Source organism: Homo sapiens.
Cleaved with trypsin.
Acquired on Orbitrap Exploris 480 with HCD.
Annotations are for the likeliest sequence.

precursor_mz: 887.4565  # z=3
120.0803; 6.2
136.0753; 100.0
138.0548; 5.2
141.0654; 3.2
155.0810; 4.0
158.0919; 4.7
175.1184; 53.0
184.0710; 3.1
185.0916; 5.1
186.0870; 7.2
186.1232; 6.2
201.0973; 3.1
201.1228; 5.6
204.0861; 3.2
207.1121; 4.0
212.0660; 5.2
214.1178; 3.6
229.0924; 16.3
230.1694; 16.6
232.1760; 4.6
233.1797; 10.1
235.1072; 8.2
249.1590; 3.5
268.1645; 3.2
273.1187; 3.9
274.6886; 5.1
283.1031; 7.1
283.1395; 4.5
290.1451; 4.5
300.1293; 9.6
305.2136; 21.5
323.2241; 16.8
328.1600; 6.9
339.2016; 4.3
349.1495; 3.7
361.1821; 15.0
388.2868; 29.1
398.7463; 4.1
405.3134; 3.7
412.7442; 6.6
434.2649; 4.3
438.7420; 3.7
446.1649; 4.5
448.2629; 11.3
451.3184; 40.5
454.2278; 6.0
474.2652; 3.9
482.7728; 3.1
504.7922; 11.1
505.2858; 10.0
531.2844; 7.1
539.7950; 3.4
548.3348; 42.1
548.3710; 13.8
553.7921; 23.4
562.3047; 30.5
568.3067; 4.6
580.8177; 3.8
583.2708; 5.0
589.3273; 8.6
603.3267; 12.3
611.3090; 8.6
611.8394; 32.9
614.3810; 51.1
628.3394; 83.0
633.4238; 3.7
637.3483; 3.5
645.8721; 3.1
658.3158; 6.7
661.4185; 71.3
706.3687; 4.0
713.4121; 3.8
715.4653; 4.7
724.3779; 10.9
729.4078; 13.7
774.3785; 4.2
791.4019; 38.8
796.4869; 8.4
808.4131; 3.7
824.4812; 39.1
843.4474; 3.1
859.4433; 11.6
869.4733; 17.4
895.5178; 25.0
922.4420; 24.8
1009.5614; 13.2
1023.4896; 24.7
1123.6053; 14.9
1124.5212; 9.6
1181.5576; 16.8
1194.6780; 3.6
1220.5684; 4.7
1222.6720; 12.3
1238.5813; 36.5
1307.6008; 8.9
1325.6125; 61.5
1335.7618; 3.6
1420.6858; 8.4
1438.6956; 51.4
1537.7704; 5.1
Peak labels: {"immonium Y": 136.0753, "y6": 628.3394, "b3": 661.4185, "y13": 1325.6125, "y1": 175.1184, "y14": 1438.6956, "b2": 548.3348, "b4": 824.4812, "y7": 791.4019, "y12": 1238.5813, "b8++": 611.8394, "b7++": 562.3047, "b5": 895.5178, "y8": 922.4420, "y9": 1023.4896, "b7-NH3++": 553.7921, "tag ion": 305.2136, "y11": 1181.5576, "NN internal": 229.0924, "y3": 361.1821, "b7": 1123.6053, "b6": 1009.5614, "b8": 1222.6720, "b8-NH3++": 603.3267, "b5++": 448.2629, "b6++": 505.2858, "ANN internal": 300.1293, "y13-H2O": 1307.6008, "y6-NH3": 611.3090, "y14-H2O": 1420.6858, "a4": 796.4869, "YA internal": 235.1072, "AN internal": 186.0870, "y5": 531.2844, "NNV internal": 328.1600, "b4++": 412.7442, "NV-CO internal": 186.1232, "PGIAD internal": 454.2278, "LS internal": 201.1228, "y15": 1537.7704, "y1-NH3": 158.0919, "y12-H2O": 1220.5684, "y2": 290.1451, "PGIA internal": 339.2016, "y7-NH3": 774.3785, "YA-CO internal": 207.1121, "PG internal": 155.0810, "y2-NH3": 273.1187, "y4": 474.2652, "YAN internal": 349.1495, "a1": 405.3134, "a3": 633.4238, "b9": 1335.7618, "a8": 1194.6780, "NV internal": 214.1178, "PGI internal": 268.1645, "NN-CO internal": 201.0973}
Interpretation: K(+304.21)DLYANNVLSGGTTMYPGIADR (prob. 98%)
Molecular formula: C110[13C]7H187N29[15N]2O37S; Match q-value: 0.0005